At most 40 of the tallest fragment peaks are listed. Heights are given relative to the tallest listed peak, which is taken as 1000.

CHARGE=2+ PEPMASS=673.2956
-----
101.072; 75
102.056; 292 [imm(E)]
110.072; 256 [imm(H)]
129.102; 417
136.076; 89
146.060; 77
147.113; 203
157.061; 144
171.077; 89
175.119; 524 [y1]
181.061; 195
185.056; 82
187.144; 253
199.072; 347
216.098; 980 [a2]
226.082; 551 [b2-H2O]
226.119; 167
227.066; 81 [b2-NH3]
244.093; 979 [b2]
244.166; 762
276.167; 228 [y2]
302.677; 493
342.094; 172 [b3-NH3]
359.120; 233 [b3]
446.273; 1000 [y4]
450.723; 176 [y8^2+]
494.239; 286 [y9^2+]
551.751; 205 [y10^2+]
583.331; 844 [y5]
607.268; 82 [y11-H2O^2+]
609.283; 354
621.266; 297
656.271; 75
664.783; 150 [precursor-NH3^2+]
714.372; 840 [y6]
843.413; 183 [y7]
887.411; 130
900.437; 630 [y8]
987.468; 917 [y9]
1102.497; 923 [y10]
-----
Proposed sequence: NEDSGEMHGLTR 99%
Mods: none | Bond coverage: 9 of 11 | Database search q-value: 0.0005 | Precursor neutral mass: 1344.577 Da | Residues whose order the peaks leave open: N1-E2, G9-L10

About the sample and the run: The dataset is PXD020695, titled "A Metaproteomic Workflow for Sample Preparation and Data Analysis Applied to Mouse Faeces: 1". Experimental condition: organism: mouse gut metagenome; material: faeces. The enzyme used for digestion was trypsin. How were the spectra acquired? On Q Exactive HF, using HCD.